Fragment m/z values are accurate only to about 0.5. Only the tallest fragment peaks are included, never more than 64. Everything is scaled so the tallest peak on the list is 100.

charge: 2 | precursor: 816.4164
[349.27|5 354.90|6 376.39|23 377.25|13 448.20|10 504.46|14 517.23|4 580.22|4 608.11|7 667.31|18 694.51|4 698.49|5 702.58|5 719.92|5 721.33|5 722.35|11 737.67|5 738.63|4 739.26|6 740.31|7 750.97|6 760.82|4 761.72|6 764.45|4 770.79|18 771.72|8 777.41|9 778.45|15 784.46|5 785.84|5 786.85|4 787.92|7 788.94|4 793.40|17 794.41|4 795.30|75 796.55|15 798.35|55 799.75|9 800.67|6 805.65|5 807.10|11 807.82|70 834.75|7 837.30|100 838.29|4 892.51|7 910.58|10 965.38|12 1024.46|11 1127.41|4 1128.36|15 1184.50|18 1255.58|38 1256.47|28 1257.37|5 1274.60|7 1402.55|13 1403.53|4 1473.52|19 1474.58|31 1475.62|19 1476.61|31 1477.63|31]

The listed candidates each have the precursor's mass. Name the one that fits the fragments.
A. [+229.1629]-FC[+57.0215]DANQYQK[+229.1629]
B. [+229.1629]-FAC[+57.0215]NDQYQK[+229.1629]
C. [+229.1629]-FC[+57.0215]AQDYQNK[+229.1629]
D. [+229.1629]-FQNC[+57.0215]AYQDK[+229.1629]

Option B, [+229.1629]-FAC[+57.0215]NDQYQK[+229.1629].

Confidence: very high
Ions assigned:
b5 837.30
y4 795.30
precursor-H2O++ 807.82
y8 1255.58
y1 376.39
y7 1184.50
y3 667.31
b7 1128.36
y4-NH3 778.45
b6 965.38
y6 1024.46
b4 722.35
b2 448.20
y5 910.58
y4-H2O 777.41
y5-H2O 892.51
b3 608.11
a1 349.27
b5 isotope 838.29
a3 580.22